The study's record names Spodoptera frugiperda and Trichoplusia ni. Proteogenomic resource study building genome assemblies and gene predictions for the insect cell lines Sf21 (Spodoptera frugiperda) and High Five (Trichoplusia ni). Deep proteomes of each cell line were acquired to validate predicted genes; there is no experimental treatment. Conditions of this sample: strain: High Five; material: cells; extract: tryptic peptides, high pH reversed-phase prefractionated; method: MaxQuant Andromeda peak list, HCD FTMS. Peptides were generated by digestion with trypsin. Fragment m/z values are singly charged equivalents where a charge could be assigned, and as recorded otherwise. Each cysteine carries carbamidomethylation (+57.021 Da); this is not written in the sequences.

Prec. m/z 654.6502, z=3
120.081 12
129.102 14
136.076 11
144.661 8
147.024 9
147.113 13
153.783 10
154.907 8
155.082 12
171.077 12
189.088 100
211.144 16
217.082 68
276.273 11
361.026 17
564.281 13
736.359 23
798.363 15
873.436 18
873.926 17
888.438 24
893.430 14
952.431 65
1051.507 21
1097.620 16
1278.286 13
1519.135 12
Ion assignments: y1 +K (147.113), y6 (736.359), y8 +SE (952.431), y9 +V (1051.507), y15++ (873.436), b2 +SE (217.082), b7 (798.363), y1-H2O (129.102), y8-CH4SO (888.438), b8-H2O (893.430), a2 (189.088)
Call: SEETIHTIVSELM[Oxidation]EEAK
Confidence in the match: 0.90
Modifications: oxidation on M13
Elemental formula: C82H136N20O33S
Theoretical neutral mass: 1960.9299 Da
Intensity explained: 66%
Backbone bonds with an ion: 6 of 16
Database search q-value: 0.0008